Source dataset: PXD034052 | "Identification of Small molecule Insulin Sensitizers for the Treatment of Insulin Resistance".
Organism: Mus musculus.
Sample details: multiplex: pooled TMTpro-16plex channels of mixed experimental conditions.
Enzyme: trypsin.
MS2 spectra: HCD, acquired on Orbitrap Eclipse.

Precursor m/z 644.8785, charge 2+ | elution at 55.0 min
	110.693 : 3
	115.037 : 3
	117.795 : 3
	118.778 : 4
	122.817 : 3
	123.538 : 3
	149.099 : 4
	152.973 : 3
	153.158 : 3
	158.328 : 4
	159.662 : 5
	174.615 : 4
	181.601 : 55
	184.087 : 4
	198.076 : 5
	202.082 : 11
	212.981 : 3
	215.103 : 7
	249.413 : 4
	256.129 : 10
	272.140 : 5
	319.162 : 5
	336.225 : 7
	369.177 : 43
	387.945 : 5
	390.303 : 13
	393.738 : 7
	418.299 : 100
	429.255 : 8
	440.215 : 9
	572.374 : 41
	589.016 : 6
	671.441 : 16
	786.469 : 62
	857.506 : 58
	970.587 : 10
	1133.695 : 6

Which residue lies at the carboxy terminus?
Valine, i.e. V.

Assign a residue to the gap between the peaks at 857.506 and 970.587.
Between the peaks lies a gap of 113.081, matching leucine or isoleucine (L/I), for which the residue mass is 113.084.

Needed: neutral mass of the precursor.
1287.742 Da [(m/z − 1.00728) × 2].

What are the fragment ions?
319.162: y3, 418.299: b1, 572.374: b3, 671.441: b4, 786.469: b5, 857.506: b6, 970.587: b7, 215.103: y2-17, 390.303: a1, 202.082: SN internal, 369.177: PGVD internal, 440.215: PGVDA internal

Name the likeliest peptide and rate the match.
(tmtpro)-LPGVDALSNV (0.99)

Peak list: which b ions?
b1, b3, b4, b5, b6 and b7.

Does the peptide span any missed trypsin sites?
Missed sites: 0.

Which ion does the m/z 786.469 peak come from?
Ion: b5. m/z: 786.469. Corresponds to the first 5 residues (LPGVD), charge 1+.

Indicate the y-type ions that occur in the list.
y3.